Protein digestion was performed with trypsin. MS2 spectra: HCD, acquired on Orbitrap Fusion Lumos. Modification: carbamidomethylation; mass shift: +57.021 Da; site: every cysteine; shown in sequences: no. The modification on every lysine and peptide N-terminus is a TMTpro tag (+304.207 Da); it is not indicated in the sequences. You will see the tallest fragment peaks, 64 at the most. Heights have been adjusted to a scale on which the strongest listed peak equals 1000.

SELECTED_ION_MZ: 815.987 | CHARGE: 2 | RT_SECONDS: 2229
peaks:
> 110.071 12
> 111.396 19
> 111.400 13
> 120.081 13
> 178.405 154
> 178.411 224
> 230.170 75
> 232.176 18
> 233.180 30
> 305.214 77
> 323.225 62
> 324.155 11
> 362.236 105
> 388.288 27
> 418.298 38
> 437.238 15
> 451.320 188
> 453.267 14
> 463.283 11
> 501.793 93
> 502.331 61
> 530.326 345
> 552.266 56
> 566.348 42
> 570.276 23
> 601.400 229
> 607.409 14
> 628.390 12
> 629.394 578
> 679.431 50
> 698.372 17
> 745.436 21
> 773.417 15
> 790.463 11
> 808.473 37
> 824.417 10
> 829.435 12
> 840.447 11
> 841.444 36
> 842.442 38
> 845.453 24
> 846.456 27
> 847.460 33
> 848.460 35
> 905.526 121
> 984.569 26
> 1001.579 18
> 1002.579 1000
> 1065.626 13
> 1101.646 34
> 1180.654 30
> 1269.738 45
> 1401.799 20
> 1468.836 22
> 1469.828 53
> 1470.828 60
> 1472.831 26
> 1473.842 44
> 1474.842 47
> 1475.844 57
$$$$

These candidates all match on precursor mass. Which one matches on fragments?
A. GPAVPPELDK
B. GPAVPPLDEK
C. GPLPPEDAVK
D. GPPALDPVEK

Best fit: A
Matching b and y ions: 15 for A, 12 for B, 4 for C and 5 for D.

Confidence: 99%
Peak labels: 305.214 intact tag; 324.155 int PPE; 362.236 b1; 437.238 int PPEL; 451.320 y1; 453.267 y5^2; 501.793 y6^2; 502.331 a3; 530.326 b3; 552.266 int PPELD; 566.348 y2; 601.400 a4; 629.394 b4; 679.431 y3; 790.463 y4-18; 808.473 y4; 905.526 y5; 984.569 y6-18; 1002.579 y6; 1065.626 b8; 1101.646 y7; 1180.654 b9; 1269.738 y9